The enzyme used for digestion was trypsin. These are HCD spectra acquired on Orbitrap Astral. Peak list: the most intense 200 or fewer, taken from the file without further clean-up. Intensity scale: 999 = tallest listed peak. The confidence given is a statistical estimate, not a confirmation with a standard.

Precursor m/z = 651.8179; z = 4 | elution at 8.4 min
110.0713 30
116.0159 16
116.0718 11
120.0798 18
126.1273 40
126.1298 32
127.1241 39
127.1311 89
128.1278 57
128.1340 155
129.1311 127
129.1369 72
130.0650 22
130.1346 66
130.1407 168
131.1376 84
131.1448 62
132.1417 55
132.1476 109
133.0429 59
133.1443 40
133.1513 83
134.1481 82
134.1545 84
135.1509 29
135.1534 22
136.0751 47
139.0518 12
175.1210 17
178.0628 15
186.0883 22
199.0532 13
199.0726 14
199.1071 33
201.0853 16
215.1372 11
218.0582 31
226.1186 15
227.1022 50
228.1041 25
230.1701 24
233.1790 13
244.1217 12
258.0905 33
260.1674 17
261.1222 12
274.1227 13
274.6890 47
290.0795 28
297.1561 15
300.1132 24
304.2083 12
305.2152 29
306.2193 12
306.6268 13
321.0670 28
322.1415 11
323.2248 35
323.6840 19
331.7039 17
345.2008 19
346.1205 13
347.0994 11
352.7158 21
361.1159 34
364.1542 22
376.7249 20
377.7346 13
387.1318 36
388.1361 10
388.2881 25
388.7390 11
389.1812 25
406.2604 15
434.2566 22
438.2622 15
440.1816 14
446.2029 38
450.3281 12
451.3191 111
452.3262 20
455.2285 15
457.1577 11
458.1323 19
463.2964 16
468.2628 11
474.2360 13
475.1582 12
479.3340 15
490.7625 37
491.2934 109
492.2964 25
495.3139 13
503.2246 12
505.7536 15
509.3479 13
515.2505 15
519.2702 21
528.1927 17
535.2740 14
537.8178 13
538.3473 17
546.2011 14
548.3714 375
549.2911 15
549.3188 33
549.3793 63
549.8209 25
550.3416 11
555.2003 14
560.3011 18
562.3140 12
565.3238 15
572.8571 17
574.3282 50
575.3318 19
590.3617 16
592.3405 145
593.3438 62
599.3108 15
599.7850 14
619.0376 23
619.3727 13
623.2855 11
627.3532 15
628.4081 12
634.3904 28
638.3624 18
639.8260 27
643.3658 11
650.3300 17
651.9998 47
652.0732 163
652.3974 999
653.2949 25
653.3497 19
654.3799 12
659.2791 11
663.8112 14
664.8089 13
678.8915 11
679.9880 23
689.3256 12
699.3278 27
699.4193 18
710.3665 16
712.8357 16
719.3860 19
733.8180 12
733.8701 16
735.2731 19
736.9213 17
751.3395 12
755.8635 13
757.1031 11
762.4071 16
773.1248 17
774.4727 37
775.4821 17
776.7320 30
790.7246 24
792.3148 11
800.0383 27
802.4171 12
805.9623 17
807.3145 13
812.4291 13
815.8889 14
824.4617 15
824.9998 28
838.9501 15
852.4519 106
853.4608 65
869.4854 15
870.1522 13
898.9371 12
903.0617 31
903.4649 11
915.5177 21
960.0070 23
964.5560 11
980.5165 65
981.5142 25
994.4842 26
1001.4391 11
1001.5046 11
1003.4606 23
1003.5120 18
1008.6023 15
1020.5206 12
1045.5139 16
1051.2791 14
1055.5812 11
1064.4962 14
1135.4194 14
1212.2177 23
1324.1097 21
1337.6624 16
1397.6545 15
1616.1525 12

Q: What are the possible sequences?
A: (tmtpro)-WTPYQGC(cam)EALC(cam)C(cam)PEPK(tmtpro)
Estimated probability: 0.99

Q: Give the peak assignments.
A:
126.13,tag reporter
126.13,tag reporter
127.12,tag reporter
127.13,tag reporter
128.13,tag reporter
128.13,tag reporter
129.13,tag reporter
129.14,tag reporter
130.13,tag reporter
130.14,tag reporter
131.14,tag reporter
131.14,tag reporter
132.14,tag reporter
132.15,tag reporter
133.04,Imm-C(cam)
133.14,tag reporter
133.15,tag reporter
134.15,tag reporter
134.15,tag reporter
135.15,tag reporter
135.15,tag reporter
136.08,Imm-Y
274.69,y2^2
305.22,intact tag
306.22,intact tag 13C
347.10,int. GC(cam)E
361.12,int. C(cam)EA
387.13,int. C(cam)PE
388.14,int. C(cam)PE 13C
389.18,int. PYQ
446.20,int. PYQG
451.32,y1
452.33,y1 13C
463.30,a1
475.16,int. QGC(cam)E
491.29,b1
492.30,b1 13C
548.37,y2
549.38,y2 13C
574.33,b2-H2O
575.33,b2-H2O 13C
592.34,b2
593.34,b2 13C
639.83,y8^2
735.27,int. PYQGC(cam)E
774.47,y4
775.48,y4 13C
824.46,a4
852.45,b4
853.46,b4 13C
980.52,b5
981.51,b5 13C
1020.52,b6-NH3
1397.65,b9

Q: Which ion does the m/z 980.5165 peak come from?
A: That's b5 at m/z 980.5165, in other words the first 5 residues (WTPYQ), charge 1+.

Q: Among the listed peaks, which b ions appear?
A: b1, b2, b4, b5 and b9.

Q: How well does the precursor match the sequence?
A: The m/z calculates to 651.8190, so the error is -1.6 ppm.

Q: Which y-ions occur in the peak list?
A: y1, y2, y4 and y8.